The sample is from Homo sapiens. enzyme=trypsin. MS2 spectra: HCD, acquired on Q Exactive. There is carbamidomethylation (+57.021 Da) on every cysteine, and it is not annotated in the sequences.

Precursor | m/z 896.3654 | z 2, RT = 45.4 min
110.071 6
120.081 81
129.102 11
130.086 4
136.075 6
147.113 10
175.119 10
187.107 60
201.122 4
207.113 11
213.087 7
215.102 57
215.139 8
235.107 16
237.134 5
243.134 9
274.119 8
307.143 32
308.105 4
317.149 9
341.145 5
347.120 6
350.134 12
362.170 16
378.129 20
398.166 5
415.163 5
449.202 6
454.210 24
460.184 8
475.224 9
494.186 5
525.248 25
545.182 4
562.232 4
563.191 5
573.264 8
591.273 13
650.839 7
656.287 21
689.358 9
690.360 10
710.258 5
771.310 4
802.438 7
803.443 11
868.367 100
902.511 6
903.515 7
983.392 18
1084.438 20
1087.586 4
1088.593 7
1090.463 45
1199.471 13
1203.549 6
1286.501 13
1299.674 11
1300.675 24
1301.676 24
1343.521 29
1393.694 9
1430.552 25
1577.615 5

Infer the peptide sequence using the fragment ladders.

For the precursor at m/z 896.3654 in charge state 2+, the neutral mass is 1790.716 Da.

y-ion series, C-terminus onward, starting at 19.018 (water plus a proton):
y1 147.113: +128.095 = K
y2 307.143: +160.030 = C(+57.02)
y3 454.210: +147.067 = F
y4 525.248: +71.038 = A
y5 656.287: +131.039 = M
y6 771.310: +115.023 = D
y7 868.367: +97.057 = P
y8 983.392: +115.025 = D
y9 1084.438: +101.046 = T
y10 1199.471: +115.033 = D
y11 1286.501: +87.030 = S
y12 1343.521: +57.020 = G
y13 1430.552: +87.031 = S
y14 1577.615: +147.063 = F
Last y ion to whole peptide (MH+): 214.11 = possibly D + V

The b-ion series, read from the N-terminus, with a start of 1.007 (one proton):
b2 215.102: +214.095 = possibly D + V
b3 362.170: +147.068 = F
b4 449.202: +87.032 = S

Partial sequence: <gap 214.095>FSGSDTDPDMAFCK.

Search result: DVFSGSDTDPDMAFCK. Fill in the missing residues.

The gap of 214.095 is DV, calculated 214.095.
Total: 1790.713 Da calculated, 1790.716 Da from the precursor.

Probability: 0.99
Fragment assignments: 147.113 [y1]; 307.143 [y2]; 454.210 [y3]; 525.248 [y4]; 656.287 [y5]; 771.310 [y6]; 868.367 [y7]; 983.392 [y8]; 1084.438 [y9]; 1199.471 [y10]; 1286.501 [y11]; 1343.521 [y12]; 1430.552 [y13]; 1577.615 [y14]; 215.102 [b2]; 362.170 [b3]; 449.202 [b4]; 129.102 [y1-H2O]; 130.086 [y1-NH3]; 187.107 [a2]; 207.113 [int. FS-CO]; 213.087 [int. DP]; 235.107 [int. FS]; 308.105 [int. FC]; 347.120 [int. SGSD]; 415.163 [int. PDMA]; 562.232 [int. PDMAF]; 120.081 [imm(F)]